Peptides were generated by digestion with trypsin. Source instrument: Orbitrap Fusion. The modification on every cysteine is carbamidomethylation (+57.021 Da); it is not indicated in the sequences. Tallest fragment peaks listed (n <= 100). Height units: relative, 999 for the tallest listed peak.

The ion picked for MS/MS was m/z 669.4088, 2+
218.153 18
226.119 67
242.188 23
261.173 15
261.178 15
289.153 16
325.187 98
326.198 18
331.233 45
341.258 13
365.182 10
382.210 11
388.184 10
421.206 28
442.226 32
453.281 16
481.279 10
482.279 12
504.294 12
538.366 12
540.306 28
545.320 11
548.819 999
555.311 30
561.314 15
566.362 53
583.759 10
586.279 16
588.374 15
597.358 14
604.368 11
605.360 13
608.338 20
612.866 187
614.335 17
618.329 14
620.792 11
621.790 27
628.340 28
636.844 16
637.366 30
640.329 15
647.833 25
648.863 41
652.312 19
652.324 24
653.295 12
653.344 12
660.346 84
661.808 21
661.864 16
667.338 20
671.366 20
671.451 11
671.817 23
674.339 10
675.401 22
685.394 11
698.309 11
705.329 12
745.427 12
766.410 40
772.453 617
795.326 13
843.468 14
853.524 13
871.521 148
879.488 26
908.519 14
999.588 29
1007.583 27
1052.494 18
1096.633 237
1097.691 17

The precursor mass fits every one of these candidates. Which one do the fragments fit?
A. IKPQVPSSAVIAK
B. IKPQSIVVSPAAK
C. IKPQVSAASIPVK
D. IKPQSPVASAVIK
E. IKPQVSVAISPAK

(A)
b and y ion matches: 15 for A, 7 for B, 8 for C, 9 for D and 9 for E.

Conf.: 0.99
Fragment annotation: 218.153: y2 | 226.119: int PQ | 242.188: b2 | 325.187: int PQV | 331.233: y3 | 442.226: int PSSAV | 453.281: int KPQV | 504.294: b10++ | 538.366: a5 | 540.306: y11-NH3++ | 548.819: y11++ | 555.311: int PSSAVI | 566.362: b5 | 588.374: y6 | 612.866: y12++ | 675.401: y7 | 772.453: y8 | 871.521: y9 | 908.519: b9 | 999.588: y10 | 1007.583: b10 | 1096.633: y11